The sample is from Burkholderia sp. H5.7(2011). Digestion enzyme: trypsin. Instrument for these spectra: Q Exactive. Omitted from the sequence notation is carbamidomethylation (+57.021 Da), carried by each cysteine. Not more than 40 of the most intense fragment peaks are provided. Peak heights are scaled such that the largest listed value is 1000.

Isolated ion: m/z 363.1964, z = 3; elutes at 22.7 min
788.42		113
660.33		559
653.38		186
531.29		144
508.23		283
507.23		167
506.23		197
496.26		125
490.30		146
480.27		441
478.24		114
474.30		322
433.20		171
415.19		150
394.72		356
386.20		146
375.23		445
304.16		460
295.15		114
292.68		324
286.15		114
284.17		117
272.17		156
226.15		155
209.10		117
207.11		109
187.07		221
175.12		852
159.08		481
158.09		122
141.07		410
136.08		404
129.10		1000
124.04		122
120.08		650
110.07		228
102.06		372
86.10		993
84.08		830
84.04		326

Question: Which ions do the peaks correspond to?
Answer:
y1 +R	175.12
y2 +E	304.16
y4 +NL	531.29
y5 +E	660.33
y6 +K	788.42
y6++	394.72
b2 +GE	187.07
y1-NH3	158.09
y2-H2O	286.15
y6-NH3++	386.20
a2	159.08
imm. E-H2O	84.04
imm. K-NH3	84.08
imm. L/I	86.10
imm. E	102.06

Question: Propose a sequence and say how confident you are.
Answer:
  GEIKENLER, probability 99%

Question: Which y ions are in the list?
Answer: y1, y2, y4, y5 and y6.

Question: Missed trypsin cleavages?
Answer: After K4; 1 in total.

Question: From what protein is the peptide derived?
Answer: Trigger factor (tig, A0A102NEB0, Burkholderia ubonensis), residues 279 to 287; it is shared, with other genes numbering 1.

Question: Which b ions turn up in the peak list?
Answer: b2.